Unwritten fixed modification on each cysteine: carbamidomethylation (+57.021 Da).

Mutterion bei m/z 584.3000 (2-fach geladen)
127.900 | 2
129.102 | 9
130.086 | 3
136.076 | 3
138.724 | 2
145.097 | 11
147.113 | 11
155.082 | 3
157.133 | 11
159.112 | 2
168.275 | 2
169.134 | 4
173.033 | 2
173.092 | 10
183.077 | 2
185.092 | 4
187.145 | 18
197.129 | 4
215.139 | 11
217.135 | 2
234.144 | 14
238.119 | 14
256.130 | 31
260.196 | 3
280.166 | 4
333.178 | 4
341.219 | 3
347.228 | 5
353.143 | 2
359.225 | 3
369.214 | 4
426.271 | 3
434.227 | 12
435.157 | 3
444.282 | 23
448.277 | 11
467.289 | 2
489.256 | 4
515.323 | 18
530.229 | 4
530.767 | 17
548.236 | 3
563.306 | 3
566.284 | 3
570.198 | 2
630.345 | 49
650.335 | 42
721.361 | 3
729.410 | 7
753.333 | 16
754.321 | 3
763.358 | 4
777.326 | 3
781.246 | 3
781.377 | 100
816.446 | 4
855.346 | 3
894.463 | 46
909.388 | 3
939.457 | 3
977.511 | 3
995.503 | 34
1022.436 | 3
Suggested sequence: ATTLMSDTLSK
Estimated probability: 99%
Modifications: none | Elemental formula: C48H86N12O19S | Calculated mass: 1166.5853 Da | Mass error: +0.1 ppm | Cleavages seen: 9 of 10 | Precursor neutral mass: 1166.585 Da | Residues the ladder does not order: A1-T2
Assigned peaks:
  129.102 y1-H2O
  130.086 y1-NH3
  145.097 a2
  147.113 y1
  155.082 b2-H2O
  173.092 b2
  187.145 int TL-CO
  197.129 int TL-H2O
  215.139 int TL
  234.144 y2
  256.130 b3-H2O
  347.228 y3
  369.214 b4-H2O
  435.157 int MSDT
  448.277 y4
  489.256 y9-H2O++
  563.306 y5
  650.335 y6
  763.358 y7-H2O
  781.377 y7
  894.463 y8
  995.503 y9

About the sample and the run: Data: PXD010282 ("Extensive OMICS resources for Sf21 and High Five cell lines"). Organisms in this study: Spodoptera frugiperda and Trichoplusia ni. Conditions of this sample: strain: High Five; material: cells; extract: tryptic peptides, high pH reversed-phase prefractionated; method: MaxQuant Andromeda peak list, HCD FTMS. The protease used was trypsin. Fragments with a clear isotope pattern were recalculated as singly charged ions.